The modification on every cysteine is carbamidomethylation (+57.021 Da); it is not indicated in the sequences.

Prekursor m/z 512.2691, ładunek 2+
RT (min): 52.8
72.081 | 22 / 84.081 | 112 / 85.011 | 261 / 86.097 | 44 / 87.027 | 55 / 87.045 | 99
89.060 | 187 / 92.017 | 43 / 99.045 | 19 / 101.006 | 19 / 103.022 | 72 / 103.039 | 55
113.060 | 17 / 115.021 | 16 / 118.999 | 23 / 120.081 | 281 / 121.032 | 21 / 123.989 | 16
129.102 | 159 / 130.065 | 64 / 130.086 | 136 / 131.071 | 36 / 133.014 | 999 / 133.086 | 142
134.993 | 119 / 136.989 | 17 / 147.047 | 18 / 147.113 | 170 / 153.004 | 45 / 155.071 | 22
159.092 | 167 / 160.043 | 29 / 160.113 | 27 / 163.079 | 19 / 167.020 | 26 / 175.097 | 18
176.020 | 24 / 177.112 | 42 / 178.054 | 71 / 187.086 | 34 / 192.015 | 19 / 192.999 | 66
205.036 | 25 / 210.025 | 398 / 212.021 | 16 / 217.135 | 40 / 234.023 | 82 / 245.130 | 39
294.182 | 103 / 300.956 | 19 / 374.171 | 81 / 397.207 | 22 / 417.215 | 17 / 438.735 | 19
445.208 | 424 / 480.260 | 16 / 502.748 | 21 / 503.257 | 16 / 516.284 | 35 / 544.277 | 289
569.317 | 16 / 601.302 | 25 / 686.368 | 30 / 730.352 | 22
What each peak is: 147.113 [y1 +K], 294.182 [y2 +F], 480.260 [y3 +W], 374.171 [b3 +[-17.0265]-QYV], 544.277 [b5 +GI], 730.352 [b6 +W], 129.102 [y1-H2O], 130.086 [y1-NH3], 516.284 [a5], 72.081 [imm. V], 84.081 [imm. K-NH3], 86.097 [imm. L/I], 120.081 [imm. F], 159.092 [imm. W]
Suggested sequence: [-17.0265]-QYVGIWFK
Probability: 0.95
Not ruled out: n/a
Modifications: cyclisation to pyroglutamate on the N-terminus | Precursor error: +1.1 ppm | Explained intensity: 29% | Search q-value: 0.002 | Measured neutral mass: 1022.524 Da

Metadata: Sample organism: Arabidopsis thaliana. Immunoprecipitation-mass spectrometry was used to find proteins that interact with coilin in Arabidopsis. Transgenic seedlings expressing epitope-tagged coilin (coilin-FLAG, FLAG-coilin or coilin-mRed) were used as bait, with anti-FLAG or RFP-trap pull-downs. 2-week-old seedlings ground in liquid nitrogen, extracted in SPII+ buffer, anti-FLAG M2 or RFP-trap magnetic bead IP; digested peptides run on an Ultimate 3000 nanoLC with a 90 min gradient on a Q Exactive; Proteome Discoverer search against Araport11. Sample conditions: strain: Col-0; material: seedlings; time: 2 weeks old. The enzyme used for digestion was trypsin. Recorded with HCD fragmentation (instrument: Q Exactive).